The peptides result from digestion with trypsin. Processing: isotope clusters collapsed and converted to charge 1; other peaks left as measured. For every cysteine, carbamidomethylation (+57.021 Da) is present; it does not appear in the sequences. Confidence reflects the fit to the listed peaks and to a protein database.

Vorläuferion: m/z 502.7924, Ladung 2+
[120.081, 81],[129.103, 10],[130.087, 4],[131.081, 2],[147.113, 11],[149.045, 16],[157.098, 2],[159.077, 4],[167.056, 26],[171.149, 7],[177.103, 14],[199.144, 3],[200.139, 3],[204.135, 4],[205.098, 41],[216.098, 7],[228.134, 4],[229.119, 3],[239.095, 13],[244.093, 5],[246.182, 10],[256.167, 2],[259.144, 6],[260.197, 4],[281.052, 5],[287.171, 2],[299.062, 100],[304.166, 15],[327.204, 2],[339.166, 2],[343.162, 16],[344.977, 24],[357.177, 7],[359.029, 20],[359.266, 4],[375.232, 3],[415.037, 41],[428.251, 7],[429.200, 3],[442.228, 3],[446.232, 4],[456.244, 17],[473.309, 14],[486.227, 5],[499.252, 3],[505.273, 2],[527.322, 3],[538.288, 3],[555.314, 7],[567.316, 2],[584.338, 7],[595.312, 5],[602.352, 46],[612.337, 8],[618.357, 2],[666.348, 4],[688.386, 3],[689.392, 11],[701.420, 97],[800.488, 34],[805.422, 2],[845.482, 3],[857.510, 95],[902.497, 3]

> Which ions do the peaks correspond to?
  120.081 immonium F
  129.103 y1-H2O
  130.087 y1-NH3
  147.113 y1
  157.098 int(GV)
  171.149 int(VV-CO)
  177.103 a2
  199.144 int(VV)
  200.139 int(NI-CO)
  205.098 b2
  216.098 int(EN-CO)
  228.134 int(NI)
  229.119 int(VE)
  244.093 int(EN)
  246.182 y2
  256.167 int(GVV)
  304.166 b3
  327.204 int(NIV)
  339.166 int(ENI-H2O)
  343.162 int(VEN)
  357.177 int(ENI)
  359.266 y3
  442.228 int(VVEN)
  456.244 int(VENI)
  473.309 y4
  584.338 y5-H2O
  602.352 y5
  701.420 y6
  800.488 y7
  857.510 y8

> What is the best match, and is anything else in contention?
FGVVENIVK - 99%

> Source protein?
Presequence protease, mitochondrial (LOC113504279, A0A7E5WQ74, Trichoplusia ni), residues 400 to 408 (shared; other genes: 1).

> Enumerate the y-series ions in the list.
y1, y2, y3, y4, y5, y6, y7 and y8.

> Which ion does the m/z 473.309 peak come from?
m/z 473.309 is labelled y4, which refers to the last 4 residues (NIVK), charge 1+.